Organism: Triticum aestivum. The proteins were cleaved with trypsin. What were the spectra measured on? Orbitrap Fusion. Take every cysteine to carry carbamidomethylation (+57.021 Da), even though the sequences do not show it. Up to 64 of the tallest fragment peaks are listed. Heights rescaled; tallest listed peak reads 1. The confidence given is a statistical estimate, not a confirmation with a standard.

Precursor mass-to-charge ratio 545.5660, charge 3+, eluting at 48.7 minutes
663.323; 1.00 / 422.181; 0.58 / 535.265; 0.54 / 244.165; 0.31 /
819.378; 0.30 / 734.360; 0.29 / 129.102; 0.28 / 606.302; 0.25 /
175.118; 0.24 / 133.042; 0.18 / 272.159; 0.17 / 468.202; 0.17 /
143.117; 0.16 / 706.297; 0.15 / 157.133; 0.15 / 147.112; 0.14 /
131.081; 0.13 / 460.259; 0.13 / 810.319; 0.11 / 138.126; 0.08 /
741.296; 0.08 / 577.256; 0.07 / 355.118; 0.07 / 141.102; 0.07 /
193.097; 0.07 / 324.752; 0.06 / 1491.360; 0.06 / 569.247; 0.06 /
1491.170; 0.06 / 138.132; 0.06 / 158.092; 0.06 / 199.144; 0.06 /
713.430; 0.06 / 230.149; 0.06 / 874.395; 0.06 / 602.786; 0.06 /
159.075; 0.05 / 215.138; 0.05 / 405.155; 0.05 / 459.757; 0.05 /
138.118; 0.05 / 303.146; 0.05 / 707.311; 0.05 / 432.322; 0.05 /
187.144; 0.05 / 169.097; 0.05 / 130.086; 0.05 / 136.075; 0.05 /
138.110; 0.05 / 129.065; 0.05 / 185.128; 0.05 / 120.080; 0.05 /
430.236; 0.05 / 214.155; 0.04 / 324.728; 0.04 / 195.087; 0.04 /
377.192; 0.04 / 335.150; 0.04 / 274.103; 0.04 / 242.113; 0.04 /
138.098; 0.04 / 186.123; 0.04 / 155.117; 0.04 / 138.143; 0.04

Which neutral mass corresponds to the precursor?
Taking the proton mass 1.00728 off the m/z and then multiplying by 3 gives 1633.676 Da.

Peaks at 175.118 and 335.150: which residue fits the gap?
The interval measures 160.032 and matches cysteine (C) with carbamidomethylation, residue mass 160.031.

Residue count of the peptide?
It has 15 residues.

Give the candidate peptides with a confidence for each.
GHCITGDCAGALSCR 0.99

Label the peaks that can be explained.
175.118 (y1) | 335.150 (y2) | 422.181 (y3) | 535.265 (y4) | 606.302 (y5) | 663.323 (y6) | 734.360 (y7) | 195.087 (b2) | 355.118 (b3) | 468.202 (b4) | 569.247 (b5) | 741.296 (b7) | 158.092 (y1-NH3) | 405.155 (y3-NH3) | 129.065 (internal AG) | 131.081 (internal TG-CO) | 157.133 (internal AL-CO) | 159.075 (internal TG) | 185.128 (internal AL) | 187.144 (internal IT-CO) | 215.138 (internal IT) | 272.159 (internal ITG) | 274.103 (internal TGD) | 133.042 (C(cam) immonium)